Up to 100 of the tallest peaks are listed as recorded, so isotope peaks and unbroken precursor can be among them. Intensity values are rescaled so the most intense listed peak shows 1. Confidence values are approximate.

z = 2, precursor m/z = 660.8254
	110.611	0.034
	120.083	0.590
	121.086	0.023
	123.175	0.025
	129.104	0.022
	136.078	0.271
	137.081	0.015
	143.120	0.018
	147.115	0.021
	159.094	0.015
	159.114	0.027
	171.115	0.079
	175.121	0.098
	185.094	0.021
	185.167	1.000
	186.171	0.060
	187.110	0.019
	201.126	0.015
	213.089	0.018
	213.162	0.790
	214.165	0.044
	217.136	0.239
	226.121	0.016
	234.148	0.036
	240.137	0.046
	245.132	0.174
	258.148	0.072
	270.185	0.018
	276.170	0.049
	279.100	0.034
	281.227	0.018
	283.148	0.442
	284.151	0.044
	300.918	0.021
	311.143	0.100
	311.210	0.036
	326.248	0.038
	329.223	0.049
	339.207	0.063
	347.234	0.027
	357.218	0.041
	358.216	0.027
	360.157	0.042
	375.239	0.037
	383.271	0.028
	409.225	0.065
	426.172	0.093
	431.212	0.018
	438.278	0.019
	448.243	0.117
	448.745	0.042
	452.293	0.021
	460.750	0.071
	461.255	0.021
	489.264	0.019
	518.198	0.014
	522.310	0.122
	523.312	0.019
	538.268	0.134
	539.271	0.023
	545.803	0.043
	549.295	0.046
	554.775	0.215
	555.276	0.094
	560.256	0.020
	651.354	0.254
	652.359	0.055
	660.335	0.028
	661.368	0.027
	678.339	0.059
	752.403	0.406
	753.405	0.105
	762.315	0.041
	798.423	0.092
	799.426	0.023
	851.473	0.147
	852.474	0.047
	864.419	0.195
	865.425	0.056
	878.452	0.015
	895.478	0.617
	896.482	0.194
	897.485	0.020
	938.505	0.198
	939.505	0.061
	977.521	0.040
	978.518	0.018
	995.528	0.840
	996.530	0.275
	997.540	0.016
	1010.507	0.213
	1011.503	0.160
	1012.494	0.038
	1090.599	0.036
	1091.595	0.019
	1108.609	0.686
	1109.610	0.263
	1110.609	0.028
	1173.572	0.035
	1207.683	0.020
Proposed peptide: FYDPFIEAYR (99%)
Modified residues: none
Precursor error: +13.3 ppm
Explained intensity: 33%
Bonds covered: 8 of 9
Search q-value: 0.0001
Order not fixed by the main ion series: A8-Y9
Marked peaks:
| m/z | ion |
|---|---|
| 120.083 | immonium F |
| 121.086 | immonium F iso1 |
| 136.078 | immonium Y |
| 137.081 | immonium Y iso1 |
| 175.121 | y1 |
| 283.148 | a2 |
| 284.151 | a2 iso1 |
| 311.143 | b2 |
| 358.216 | internal PFI |
| 360.157 | internal DPF |
| 409.225 | y3 |
| 426.172 | b3 |
| 448.243 | y7^2 |
| 448.745 | y7^2 iso1 |
| 538.268 | y4 |
| 539.271 | y4 iso1 |
| 651.354 | y5 |
| 652.359 | y5 iso1 |
| 798.423 | y6 |
| 799.426 | y6 iso1 |
| 878.452 | y7-NH3 |
| 895.478 | y7 |
| 896.482 | y7 iso1 |
| 897.485 | y7 iso2 |
| 1010.507 | y8 |
| 1011.503 | y8 iso1 |
| 1173.572 | y9 |
Another precursor seems to contribute: LVIGSVTEFVTR (2+), giving b2 213.162, y2 276.170, b3 326.248, y3 375.239, b4 383.271, y4 522.310, y6 752.403, y7 851.473, y8 938.505, y9 995.528, y10 1108.609, y11 1207.683

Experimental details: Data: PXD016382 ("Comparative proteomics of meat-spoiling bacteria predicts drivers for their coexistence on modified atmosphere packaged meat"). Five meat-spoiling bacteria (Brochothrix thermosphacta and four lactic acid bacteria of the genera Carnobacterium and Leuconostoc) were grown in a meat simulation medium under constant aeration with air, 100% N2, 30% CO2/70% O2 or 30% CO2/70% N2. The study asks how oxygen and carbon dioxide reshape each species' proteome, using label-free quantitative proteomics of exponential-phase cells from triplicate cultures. Conditions of this sample: material: bacterial cells; medium: meat simulation medium; time: exponential growth phase. Proteolysis: trypsin. Measured on Q Exactive HF-X (HCD).